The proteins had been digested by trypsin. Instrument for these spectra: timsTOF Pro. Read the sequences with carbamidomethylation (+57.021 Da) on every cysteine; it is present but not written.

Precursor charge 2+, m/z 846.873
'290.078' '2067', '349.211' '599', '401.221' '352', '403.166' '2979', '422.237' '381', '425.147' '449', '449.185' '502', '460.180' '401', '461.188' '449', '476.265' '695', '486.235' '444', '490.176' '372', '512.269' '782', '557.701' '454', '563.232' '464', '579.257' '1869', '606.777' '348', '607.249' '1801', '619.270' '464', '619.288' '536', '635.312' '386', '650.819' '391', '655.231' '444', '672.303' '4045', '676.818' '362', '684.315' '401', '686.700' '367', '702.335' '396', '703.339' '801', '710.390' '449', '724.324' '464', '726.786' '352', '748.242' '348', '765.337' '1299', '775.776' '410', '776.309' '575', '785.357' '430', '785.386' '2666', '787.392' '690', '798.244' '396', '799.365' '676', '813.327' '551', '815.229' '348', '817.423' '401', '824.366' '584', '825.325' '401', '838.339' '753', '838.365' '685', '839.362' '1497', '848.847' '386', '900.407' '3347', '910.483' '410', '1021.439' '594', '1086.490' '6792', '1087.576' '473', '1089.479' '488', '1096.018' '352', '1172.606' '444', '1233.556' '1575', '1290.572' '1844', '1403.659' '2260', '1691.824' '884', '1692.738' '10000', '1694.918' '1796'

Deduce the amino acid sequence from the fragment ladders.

The precursor appears at m/z 846.873 with charge 2+; its neutral mass is 1691.731 Da.

Beginning at water plus a proton (19.018), read the y ions from the C-terminus:
y? 349.211: +330.193 = a gap that this step does not resolve
y? 512.269: +163.058 = Y
y? 672.303: +160.034 = C(+57.02)
y? 785.386: +113.083 = L/I
y? 900.407: +115.021 = D
y? 1086.490: +186.083 = W
y? 1233.556: +147.066 = F
y? 1290.572: +57.016 = G
y? 1403.659: +113.087 = L/I
MH+ - last y ion: 289.08 = a gap, perhaps C(+57.02) + E

b series (read from the N-terminus; start 1.007, a proton):
b2 290.078: +289.071 = a gap, perhaps C(+57.02) + E
b3 403.166: +113.088 = L/I
b4 460.180: +57.014 = G
b5 607.249: +147.069 = F
b? 1021.439: +414.190 = a gap that this step does not resolve

Sequence with mass gaps: {289.071}LGFWDLCY{330.193}. L = Leu or Ile.

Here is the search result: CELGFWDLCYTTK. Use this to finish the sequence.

C[+57.0215]E weighs 289.073, for the gap of 289.071.
TTK weighs 330.190, for the gap of 330.193.
Peptide mass: 1691.732 Da (calculated).

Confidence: 0.99
Assigned peaks:
b2 290.08
y3 349.21
b3 403.17
internal CYT 425.15
b4 460.18
y4 512.27
a5 579.26
b5 607.25
y5 672.30
y11^2 702.34
y6 785.39
parent-NH3^2 838.37
y7 900.41
b8 1021.44
y8 1086.49
y9 1233.56
y10 1290.57
y11 1403.66
parent 1692.74